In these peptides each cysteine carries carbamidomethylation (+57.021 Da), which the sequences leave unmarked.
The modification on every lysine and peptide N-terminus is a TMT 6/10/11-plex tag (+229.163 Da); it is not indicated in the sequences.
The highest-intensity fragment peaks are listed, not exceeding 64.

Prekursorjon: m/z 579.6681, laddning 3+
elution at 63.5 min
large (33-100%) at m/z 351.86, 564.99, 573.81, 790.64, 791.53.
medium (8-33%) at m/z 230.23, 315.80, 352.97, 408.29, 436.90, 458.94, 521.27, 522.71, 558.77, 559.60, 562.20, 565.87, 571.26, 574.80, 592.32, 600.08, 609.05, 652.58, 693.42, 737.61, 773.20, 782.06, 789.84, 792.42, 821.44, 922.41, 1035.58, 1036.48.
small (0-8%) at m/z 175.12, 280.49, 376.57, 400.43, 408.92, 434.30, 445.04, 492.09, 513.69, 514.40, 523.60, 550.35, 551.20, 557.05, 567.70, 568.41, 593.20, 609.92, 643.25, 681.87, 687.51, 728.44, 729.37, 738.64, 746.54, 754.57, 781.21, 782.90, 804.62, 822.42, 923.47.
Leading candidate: KDLTQTASSTAR
Certainty: almost certain, 99%
Alternative assignments: none close
PTMs: only the fixed ones
Theoretical neutral mass: 1735.9834 Da
Cleavages seen: 9 of 11
Protein: Myoferlin (MYOF, Q9NZM1)
Residues: 1029-1040
Organism: Homo sapiens
Fragment assignments: 351.86: b2^2+, 458.94: b4^2+, 1035.58: y10, 609.05: b7^2+, 1036.48: y10 iso1, 737.61: b10-H2O^2+, 773.20: b11-H2O^2+, 782.06: b11^2+, 693.42: y7, 592.32: y6, 408.29: b3^2+, 600.08: b7-H2O^2+, 922.41: y9, 821.44: y8, 521.27: y5, 652.58: b8^2+, 434.30: y4, 746.54: b10^2+, 923.47: y9 iso1, 822.42: y8 iso1, 175.12: y1, 593.20: y6 iso1

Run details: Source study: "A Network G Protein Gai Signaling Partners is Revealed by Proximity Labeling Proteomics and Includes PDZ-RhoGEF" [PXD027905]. Material from Homo sapiens was analysed. The enzyme used for digestion was trypsin. The spectra come from Orbitrap Fusion, and fragmentation was by CID. Fragment masses are of low resolution, good to about 0.5 m/z.